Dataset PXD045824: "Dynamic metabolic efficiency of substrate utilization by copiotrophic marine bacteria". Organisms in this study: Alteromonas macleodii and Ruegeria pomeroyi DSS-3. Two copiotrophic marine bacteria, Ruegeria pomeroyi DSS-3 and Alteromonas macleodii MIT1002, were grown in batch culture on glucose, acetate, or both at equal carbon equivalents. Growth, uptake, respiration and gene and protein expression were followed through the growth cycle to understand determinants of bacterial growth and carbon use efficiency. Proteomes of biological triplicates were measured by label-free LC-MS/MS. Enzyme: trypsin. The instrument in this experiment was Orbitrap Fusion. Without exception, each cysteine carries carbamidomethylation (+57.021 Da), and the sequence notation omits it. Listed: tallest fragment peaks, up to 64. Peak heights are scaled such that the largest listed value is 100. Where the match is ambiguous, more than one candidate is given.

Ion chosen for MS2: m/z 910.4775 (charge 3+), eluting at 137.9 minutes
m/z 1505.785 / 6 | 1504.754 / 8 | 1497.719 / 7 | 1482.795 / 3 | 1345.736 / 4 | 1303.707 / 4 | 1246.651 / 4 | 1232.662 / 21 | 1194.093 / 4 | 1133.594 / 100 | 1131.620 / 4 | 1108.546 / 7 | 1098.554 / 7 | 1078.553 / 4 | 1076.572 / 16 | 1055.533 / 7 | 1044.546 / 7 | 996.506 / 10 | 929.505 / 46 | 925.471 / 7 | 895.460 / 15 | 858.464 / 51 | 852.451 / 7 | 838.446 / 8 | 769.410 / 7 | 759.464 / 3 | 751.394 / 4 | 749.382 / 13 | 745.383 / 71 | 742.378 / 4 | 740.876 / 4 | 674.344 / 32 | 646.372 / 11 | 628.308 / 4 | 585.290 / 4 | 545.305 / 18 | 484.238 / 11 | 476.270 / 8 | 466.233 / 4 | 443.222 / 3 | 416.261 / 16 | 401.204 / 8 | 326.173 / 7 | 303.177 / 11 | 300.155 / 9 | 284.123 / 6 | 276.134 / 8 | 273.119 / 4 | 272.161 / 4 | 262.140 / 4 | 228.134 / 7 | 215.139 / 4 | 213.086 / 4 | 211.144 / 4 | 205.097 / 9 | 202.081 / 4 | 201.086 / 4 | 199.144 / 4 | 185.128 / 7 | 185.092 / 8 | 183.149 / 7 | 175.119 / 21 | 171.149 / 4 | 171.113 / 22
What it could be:
1. GIETTTGPLGQGISNAVGFAIAEEIQR (very high)
Mods: none
Calculated monoisotopic mass: 2728.4032 Da
Precursor mass error: +2.7 ppm
Intensity explained: 72%
Cleavages seen: 16 of 26
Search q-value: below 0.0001
Residues whose order the peaks leave open: G1-I2, T5-Q11, G12-N15
Fragment assignments:
m/z 1505.785 / 6 [?] | 1504.754 / 8 [?] | 1497.719 / 7 [?] | 1482.795 / 3 [?] | 1345.736 / 4 [?] | 1303.707 / 4 [y12] | 1246.651 / 4 [?] | 1232.662 / 21 [y11] | 1194.093 / 4 [?] | 1133.594 / 100 [y10] | 1131.620 / 4 [?] | 1108.546 / 7 [?] | 1098.554 / 7 [?] | 1078.553 / 4 [?] | 1076.572 / 16 [y9] | 1055.533 / 7 [b11] | 1044.546 / 7 [?] | 996.506 / 10 [?] | 929.505 / 46 [y8] | 925.471 / 7 [?] | 895.460 / 15 [?] | 858.464 / 51 [y7] | 852.451 / 7 [b9-H2O] | 838.446 / 8 [?] | 769.410 / 7 [?] | 759.464 / 3 [?] | 751.394 / 4 [?] | 749.382 / 13 [?] | 745.383 / 71 [y6] | 742.378 / 4 [?] | 740.876 / 4 [?] | 674.344 / 32 [y5] | 646.372 / 11 [?] | 628.308 / 4 [?] | 585.290 / 4 [b6-H2O] | 545.305 / 18 [y4] | 484.238 / 11 [b5-H2O] | 476.270 / 8 [?] | 466.233 / 4 [?] | 443.222 / 3 [?] | 416.261 / 16 [y3] | 401.204 / 8 [b4] | 326.173 / 7 [?] | 303.177 / 11 [y2] | 300.155 / 9 [b3] | 284.123 / 6 [?] | 276.134 / 8 [GFA internal] | 273.119 / 4 [SNA internal] | 272.161 / 4 [a3] | 262.140 / 4 [?] | 228.134 / 7 [AVG internal] | 215.139 / 4 [?] | 213.086 / 4 [?] | 211.144 / 4 [PL internal] | 205.097 / 9 [GF internal] | 202.081 / 4 [SN internal] | 201.086 / 4 [AE internal] | 199.144 / 4 [?] | 185.128 / 7 [AI internal] | 185.092 / 8 [?] | 183.149 / 7 [PL-CO internal] | 175.119 / 21 [y1] | 171.149 / 4 [?] | 171.113 / 22 [b2]